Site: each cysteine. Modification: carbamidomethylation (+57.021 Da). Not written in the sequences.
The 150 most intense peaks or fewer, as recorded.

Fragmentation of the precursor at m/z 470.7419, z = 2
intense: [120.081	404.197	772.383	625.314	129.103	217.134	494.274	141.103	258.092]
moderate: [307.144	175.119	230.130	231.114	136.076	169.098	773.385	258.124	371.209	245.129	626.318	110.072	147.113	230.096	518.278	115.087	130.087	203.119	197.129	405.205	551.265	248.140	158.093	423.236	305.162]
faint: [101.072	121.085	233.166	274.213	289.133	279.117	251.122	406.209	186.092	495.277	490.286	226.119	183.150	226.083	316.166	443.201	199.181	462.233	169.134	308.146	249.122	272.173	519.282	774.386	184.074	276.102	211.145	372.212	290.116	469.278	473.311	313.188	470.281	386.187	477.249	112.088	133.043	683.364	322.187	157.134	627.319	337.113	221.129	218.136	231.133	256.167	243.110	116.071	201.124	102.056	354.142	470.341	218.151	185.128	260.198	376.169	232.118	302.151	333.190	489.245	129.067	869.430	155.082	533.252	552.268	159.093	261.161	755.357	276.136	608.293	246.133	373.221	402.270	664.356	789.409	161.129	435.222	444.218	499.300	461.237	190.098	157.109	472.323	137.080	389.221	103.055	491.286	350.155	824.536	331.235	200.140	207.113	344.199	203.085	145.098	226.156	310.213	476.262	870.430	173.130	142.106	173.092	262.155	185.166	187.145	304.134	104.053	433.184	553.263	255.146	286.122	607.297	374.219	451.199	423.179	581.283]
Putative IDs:
1) APFMATFR, confident, 99%
Modifications: none | Formula: C44H65N11O10S | Theoretical neutral mass: 939.4637 Da | Species: Neurospora crassa | Stretches of unproven order: none
Interpreted peaks:
| m/z | ion |
|---|---|
| 120.081 | immonium F |
| 772.383 | y6 |
| 625.314 | y5 |
| 494.274 | y4 |
| 141.103 | a2 |
| 175.119 | y1 |
| 169.098 | b2 |
| 773.385 | y6 iso1 |
| 626.318 | y5 iso1 |
| 158.093 | y1-NH3 |
| 423.236 | y3 |
| 305.162 | y2-NH3 |
| 121.085 | immonium F iso1 |
| 495.277 | y4 iso1 |
| 316.166 | b3 |
| 774.386 | y6 iso2 |
| 477.249 | y4-NH3 |
| 112.088 | immonium R-NH3 |
| 322.187 | y2 |
| 627.319 | y5 iso2 |
| 376.169 | internal PFM |
| 869.430 | y7 |
| 755.357 | y6-NH3 |
| 608.293 | y5-NH3 |
| 435.222 | y7++ |
| 157.109 | y1-H2O |
| 350.155 | internal FMA |
| 476.262 | y4-H2O |
| 870.430 | y7 iso1 |
| 142.106 | a2 iso1 |
| 304.134 | internal MAT |
| 104.053 | immonium M |
| 286.122 | internal MAT-H2O |
| 451.199 | internal FMAT |

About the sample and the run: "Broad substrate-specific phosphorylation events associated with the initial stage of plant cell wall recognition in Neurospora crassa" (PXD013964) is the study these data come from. Organism of origin: Neurospora crassa. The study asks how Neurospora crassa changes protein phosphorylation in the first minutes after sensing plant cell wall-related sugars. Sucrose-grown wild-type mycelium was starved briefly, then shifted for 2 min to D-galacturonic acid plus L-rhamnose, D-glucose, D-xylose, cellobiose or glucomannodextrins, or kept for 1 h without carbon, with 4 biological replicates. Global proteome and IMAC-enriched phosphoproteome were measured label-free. Conditions of this sample: strain: FGSC 2489; genotype: wild type; medium: Vogel's salts, pre-grown on 2% sucrose; treatment: D-xylose; dose: 2 mM; time: 2 minute. Digested with trypsin. The measurements were made on Q Exactive.